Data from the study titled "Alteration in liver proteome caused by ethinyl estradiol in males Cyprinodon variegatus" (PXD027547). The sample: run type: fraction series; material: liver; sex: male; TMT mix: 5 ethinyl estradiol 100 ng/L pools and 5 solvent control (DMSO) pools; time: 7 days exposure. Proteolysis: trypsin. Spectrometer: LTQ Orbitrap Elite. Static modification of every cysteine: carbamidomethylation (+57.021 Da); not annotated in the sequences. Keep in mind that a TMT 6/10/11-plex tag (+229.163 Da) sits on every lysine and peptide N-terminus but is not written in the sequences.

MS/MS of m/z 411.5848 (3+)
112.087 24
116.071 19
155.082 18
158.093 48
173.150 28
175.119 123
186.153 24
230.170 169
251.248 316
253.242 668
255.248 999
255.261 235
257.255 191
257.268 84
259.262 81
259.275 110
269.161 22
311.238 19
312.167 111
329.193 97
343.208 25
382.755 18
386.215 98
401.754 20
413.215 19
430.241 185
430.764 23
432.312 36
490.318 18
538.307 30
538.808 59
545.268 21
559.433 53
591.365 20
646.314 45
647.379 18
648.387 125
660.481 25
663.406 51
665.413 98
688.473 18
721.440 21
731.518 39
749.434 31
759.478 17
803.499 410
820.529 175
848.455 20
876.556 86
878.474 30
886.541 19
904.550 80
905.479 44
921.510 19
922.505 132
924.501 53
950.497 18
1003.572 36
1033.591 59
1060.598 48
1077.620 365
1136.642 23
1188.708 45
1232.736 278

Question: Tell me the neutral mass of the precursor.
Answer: Neutral mass: 1231.733 Da; formula: (m/z − 1.00728) × 3.

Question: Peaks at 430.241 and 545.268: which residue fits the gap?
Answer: Measured gap 115.027 versus residue mass 115.027: a match to aspartate (D).

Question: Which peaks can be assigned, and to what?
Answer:
175.119 y1+ +R
329.193 y3+ +PG
430.241 y4+ +T
545.268 y5+ +D
646.314 y6+ +T
688.473 b2+ +KT
803.499 b3+ +D
904.550 b4+ +T
158.093 y1-NH3+
312.167 y3-NH3+
413.215 y4-NH3+
886.541 b4-H2O+
559.433 a1+
660.481 a2+
876.556 a4+
1232.736 p+
112.087 imm(R-NH3)
230.170 tag ion

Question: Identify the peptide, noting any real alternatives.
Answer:
- KTDTPGR (0.99)

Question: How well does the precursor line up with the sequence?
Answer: We calculate m/z 411.5836, so the error is +2.9 ppm.

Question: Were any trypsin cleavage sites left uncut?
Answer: 1 skipped, after K1.

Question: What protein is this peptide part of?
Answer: Zgc:153704 (A0A3Q2G183), residues 139 to 145.

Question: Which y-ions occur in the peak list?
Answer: y1, y3, y4, y5 and y6.